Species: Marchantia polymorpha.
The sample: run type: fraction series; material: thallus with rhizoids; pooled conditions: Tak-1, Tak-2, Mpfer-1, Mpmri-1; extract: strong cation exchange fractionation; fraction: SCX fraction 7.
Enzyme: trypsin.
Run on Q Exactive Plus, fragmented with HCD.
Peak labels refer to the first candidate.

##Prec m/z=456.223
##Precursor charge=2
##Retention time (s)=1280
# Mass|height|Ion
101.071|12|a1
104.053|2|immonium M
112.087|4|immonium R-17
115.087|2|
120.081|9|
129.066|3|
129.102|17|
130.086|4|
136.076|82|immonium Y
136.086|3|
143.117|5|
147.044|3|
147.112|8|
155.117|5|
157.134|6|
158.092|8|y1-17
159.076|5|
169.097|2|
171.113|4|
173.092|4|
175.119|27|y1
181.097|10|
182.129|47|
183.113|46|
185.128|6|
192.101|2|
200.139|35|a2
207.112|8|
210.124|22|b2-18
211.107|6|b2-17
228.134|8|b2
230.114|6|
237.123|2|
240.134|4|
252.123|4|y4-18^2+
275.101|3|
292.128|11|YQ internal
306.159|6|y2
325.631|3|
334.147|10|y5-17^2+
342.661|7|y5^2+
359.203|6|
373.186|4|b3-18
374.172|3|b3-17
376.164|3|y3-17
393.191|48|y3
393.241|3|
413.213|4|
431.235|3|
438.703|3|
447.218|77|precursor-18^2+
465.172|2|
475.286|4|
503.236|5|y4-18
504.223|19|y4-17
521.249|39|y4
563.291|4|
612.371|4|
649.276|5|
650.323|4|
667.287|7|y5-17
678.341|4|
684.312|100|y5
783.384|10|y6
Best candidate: QVYQSMR
Assignment confidence: 0.99
Modifications: none | Formula: C38H62N12O12S | Theoretical neutral mass: 910.4331 Da | Matched intensity: 68% | Cleavages seen: 6 of 6 | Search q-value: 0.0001 | Residues whose order the peaks leave open: none